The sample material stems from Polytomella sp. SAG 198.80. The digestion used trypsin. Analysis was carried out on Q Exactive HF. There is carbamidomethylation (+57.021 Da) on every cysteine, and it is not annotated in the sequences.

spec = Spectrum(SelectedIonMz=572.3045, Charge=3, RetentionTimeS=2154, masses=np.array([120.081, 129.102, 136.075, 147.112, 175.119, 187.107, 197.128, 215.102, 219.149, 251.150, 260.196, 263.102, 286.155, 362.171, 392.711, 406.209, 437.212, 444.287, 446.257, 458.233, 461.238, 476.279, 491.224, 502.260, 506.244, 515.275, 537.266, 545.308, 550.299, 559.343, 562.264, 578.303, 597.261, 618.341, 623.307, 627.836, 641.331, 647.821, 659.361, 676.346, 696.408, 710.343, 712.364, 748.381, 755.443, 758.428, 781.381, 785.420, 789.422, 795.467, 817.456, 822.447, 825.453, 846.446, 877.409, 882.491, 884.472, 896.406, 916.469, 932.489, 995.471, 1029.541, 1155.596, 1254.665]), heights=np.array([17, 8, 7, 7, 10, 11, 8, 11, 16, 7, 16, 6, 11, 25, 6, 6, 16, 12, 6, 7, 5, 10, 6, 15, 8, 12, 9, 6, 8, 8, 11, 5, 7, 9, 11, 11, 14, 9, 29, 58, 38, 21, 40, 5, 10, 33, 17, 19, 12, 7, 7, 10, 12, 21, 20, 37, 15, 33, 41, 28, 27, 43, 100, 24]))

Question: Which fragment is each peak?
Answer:
- 147.112: y1 +K
- 260.196: y2 +L
- 446.257: y4 +AD
- 559.343: y5 +L
- 696.408: y6 +H
- 795.467: y7 +V
- 1155.596: y11
- 578.303: y11++
- 1254.665: y12 +V
- 627.836: y12++
- 362.171: b3 +VFD
- 461.238: b4 +V
- 129.102: y1-H2O
- 219.149: a2
- 437.212: internal HLAD
- 120.081: F immonium

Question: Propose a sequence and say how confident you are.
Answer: VFDVVGSESVHLADLK [0.99]

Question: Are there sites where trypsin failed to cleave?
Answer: It has none.

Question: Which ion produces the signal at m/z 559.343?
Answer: m/z 559.343 corresponds to y5, i.e. the last 5 residues (LADLK), charge 1+.